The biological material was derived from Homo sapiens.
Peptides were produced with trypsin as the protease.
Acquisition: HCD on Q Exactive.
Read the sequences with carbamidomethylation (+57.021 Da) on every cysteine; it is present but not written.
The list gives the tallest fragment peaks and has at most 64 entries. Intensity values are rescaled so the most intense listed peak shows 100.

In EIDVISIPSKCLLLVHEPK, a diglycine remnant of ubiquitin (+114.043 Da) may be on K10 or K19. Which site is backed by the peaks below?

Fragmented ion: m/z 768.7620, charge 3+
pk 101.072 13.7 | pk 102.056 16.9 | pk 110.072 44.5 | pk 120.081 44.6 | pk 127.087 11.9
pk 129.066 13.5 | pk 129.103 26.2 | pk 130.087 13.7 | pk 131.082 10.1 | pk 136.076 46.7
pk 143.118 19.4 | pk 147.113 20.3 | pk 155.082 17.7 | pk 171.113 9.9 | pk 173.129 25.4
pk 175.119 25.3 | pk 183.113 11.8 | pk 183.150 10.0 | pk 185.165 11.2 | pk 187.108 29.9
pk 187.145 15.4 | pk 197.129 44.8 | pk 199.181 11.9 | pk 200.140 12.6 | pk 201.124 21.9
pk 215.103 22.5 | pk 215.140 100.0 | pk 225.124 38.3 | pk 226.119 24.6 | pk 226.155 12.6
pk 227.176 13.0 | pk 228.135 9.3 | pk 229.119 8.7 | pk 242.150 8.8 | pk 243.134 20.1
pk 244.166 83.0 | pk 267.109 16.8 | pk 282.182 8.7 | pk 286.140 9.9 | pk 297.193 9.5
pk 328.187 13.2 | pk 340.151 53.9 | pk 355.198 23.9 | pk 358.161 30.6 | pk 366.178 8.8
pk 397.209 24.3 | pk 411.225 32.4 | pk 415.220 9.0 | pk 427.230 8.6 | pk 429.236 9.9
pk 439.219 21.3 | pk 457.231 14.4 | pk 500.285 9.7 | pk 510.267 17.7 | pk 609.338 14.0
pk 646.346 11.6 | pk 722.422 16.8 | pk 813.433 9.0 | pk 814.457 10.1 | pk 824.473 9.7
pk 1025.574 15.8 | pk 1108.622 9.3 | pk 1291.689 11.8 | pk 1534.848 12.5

A fit to y1 at 147.113, y3++ at 187.108 and y2 at 244.166 is obtained with K10 and not with K19. The position is K10, as in EIDVISIPSK(gg)CLLLVHEPK.

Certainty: secure
Fragment assignments:
m/z 102.06: a1
m/z 110.07: imm(H)
m/z 129.10: y1-H2O
m/z 130.09: y1-NH3
m/z 147.11: y1
m/z 173.13: internal IS-CO
m/z 183.11: internal IS-H2O
m/z 187.11: y3++
m/z 199.18: internal LL-CO
m/z 201.12: internal IS
m/z 215.10: internal DV
m/z 215.14: a2
m/z 225.12: b2-H2O
m/z 226.16: y2-H2O
m/z 227.18: internal LL
m/z 229.12: internal ID
m/z 243.13: b2
m/z 244.17: y2
m/z 267.11: internal HE
m/z 328.19: internal IDV
m/z 340.15: b3-H2O
m/z 355.20: y3-H2O
m/z 358.16: b3
m/z 366.18: internal VHE
m/z 415.22: internal DVIS
m/z 427.23: internal PSK(gg)
m/z 429.24: a4
m/z 439.22: b4-H2O
m/z 457.23: b4
m/z 510.27: y4
m/z 609.34: y5
m/z 722.42: y6
m/z 813.43: internal PSK(gg)CLL
m/z 824.47: y13++
m/z 1108.62: y9
m/z 1534.85: y12